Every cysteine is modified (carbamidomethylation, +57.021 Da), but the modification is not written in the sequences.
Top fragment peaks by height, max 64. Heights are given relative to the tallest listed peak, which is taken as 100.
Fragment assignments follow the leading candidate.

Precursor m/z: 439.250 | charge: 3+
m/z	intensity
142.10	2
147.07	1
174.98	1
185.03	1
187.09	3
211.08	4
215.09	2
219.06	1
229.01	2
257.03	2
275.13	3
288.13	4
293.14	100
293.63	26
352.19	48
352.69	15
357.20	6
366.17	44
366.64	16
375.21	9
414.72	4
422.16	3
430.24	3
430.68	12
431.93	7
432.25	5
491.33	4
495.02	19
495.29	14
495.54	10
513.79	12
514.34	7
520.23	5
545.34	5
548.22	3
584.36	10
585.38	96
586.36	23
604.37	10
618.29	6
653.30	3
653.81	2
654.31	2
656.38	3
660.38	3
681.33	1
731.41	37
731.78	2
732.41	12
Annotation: y1 +K at 147.07, y5 at 585.38, y5(2+) at 293.14, b6 at 618.29, b7 +L at 731.41, b7(2+) at 366.17, b8(2+) +P at 414.72, y3 or b3 at 375.21, y5 isotope at 586.36
Peptide call: FARDAGLPIVEK (very high, 99%)
Mods: none
Share of listed intensity explained: 52%
Bonds covered: 4 of 11
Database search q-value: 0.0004
Source protein: Branched-chain-amino-acid aminotransferase (ilvE, A0A1E7YWG9)
Position in protein: 228-239
Organism: Acidithiobacillus caldus
Neutral mass: 1314.728 Da

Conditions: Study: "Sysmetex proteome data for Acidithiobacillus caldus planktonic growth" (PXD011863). Organism: Acidithiobacillus caldus. The sample: material: planktonic cells. The proteins had been digested by trypsin. Spectrometer: LTQ Orbitrap Elite. Fragment m/z values are accurate only to about 0.5.